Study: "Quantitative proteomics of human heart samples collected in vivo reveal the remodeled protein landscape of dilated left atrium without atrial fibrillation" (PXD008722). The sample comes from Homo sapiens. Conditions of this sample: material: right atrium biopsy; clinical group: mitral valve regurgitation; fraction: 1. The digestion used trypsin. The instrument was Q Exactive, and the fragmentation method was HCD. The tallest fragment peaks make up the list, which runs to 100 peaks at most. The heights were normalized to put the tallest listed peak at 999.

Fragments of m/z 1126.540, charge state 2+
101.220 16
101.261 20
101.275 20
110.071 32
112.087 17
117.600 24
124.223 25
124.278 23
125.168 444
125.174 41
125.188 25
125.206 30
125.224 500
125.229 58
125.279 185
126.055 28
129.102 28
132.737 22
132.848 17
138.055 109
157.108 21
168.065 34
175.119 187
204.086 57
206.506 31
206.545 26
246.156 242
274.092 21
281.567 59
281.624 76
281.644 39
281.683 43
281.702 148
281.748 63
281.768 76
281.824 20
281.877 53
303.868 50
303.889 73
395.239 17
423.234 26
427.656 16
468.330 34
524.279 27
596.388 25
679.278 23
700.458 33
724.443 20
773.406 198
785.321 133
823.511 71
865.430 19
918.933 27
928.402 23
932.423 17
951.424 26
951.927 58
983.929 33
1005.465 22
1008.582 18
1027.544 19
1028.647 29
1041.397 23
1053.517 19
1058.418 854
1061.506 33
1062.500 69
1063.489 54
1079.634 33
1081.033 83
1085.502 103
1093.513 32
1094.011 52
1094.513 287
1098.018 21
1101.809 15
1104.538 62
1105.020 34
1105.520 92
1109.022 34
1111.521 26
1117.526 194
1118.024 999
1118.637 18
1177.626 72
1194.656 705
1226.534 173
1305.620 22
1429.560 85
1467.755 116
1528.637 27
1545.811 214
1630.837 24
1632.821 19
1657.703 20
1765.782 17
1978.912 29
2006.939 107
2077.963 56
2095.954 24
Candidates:
1. RLVVQQVGQADSGEYSC[Carbamidomethyl]EAR: secure, 99%
Molecular formula: C92H150N30O34S; Theoretical neutral mass: 2251.0651 Da; Bond coverage: 12 of 19; Source protein: Isoform 7 of Obscurin (OBSCN, Q5VST9-7); Measured neutral mass: 2251.065 Da; Order not shown by the fragments: L2-V4, G8-Q9, S12-E14, S16-E18
Peak assignments: [(112.087, "imm R-NH3"), (157.108, "y(1)-H2O"), (175.119, "y(1)"), (246.156, "y(2)"), (468.330, "b(4)"), (596.388, "b(5)"), (724.443, "b(6)"), (785.321, "y(6)"), (823.511, "b(7)"), (1008.582, "b(9)"), (1041.397, "y(9)-NH3"), (1058.418, "y(9)"), (1079.634, "b(10)"), (1117.526, "parent-H2O(2+)"), (1118.024, "parent-NH3(2+)"), (1177.626, "b(11)-NH3"), (1194.656, "b(11)"), (1429.560, "y(13)"), (1467.755, "b(14)"), (1528.637, "y(14)"), (1630.837, "b(15)"), (2006.939, "b(18)"), (2077.963, "b(19)"), (2095.954, "y(19)")]